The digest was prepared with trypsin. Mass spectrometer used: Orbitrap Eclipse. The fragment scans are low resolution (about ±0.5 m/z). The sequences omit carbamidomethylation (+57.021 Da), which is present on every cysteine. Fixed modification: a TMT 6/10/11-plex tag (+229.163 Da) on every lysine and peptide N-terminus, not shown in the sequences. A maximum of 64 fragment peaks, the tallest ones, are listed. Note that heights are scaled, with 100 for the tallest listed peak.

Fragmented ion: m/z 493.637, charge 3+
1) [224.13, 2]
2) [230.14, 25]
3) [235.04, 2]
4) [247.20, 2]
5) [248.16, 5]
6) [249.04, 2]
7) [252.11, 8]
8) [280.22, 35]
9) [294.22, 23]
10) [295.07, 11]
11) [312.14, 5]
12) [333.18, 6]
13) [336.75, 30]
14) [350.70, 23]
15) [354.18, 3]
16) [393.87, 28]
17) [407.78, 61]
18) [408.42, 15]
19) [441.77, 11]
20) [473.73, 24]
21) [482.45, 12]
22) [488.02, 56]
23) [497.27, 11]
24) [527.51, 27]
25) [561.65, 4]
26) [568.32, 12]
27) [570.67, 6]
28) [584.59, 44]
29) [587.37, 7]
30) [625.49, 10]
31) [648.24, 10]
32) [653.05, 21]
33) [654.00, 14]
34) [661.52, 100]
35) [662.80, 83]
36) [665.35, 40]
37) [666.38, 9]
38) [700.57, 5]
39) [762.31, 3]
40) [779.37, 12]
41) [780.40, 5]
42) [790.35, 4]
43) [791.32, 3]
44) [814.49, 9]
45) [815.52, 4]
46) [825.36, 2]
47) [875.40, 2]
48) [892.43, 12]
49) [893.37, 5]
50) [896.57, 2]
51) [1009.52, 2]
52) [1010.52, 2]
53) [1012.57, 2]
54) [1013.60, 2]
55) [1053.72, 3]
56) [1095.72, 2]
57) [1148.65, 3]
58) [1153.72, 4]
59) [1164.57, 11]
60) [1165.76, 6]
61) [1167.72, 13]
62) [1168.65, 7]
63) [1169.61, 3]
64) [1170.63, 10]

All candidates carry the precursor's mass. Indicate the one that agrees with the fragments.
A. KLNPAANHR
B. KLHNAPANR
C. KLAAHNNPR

Option A. Matched fragment ions of the b and y series: 19 for A, 7 for B and 7 for C.

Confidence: near certain, 99%
Assigned peaks: 294.22 b1^2 or y2-H2O, 312.14 y2, 333.18 y6^2, 350.70 b2^2, 407.78 b3^2, 488.02 prec-H2O^3, 497.27 y4, 527.51 b6^2, 568.32 y5, 584.59 b7^2, 587.37 b1, 653.05 b8^2, 665.35 y6, 666.38 y6 M+1, 700.57 b2, 779.37 y7, 780.40 y7 M+1, 814.49 b3, 815.52 b3 M+1, 875.40 y8-NH3, 892.43 y8, 893.37 y8 M+1, 1053.72 b6, 1167.72 b7, 1168.65 b7 M+1